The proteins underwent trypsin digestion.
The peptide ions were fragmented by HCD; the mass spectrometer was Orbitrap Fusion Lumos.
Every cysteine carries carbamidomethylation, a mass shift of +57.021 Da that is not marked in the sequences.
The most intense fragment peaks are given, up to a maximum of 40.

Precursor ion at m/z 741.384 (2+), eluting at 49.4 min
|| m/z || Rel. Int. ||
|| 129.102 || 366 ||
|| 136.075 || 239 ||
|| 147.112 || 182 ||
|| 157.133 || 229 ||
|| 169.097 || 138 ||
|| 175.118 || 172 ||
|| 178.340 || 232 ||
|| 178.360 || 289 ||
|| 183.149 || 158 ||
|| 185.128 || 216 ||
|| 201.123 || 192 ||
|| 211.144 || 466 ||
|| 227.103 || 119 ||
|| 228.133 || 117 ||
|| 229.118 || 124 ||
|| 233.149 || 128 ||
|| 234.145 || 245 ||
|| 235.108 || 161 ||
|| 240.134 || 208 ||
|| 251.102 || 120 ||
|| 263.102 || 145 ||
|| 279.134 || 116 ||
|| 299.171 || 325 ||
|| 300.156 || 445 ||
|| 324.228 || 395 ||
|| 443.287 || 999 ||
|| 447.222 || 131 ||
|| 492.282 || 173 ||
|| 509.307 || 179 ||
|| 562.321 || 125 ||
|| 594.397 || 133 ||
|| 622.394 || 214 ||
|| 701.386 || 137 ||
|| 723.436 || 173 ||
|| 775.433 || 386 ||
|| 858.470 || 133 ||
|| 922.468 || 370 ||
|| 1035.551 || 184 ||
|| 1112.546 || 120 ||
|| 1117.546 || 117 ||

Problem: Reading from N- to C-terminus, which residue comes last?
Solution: That is lysine (K).

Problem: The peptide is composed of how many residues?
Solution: A total of 15 residues.

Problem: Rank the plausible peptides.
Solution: ALDFLM[Oxidation]GGVSAAVSK (99%)

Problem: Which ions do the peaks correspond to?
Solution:
129.102  y1-H2O
147.112  y1
157.133  a2
185.128  b2
234.145  y2
300.156  b3
447.222  b4
562.321  y6
701.386  y8-NH3
775.433  y9
858.470  y10-CH4SO
922.468  y10
1035.551  y11

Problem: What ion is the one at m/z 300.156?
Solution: The ion observed at m/z 300.156 is b3. It represents the first 3 residues (ALD), charge 1+.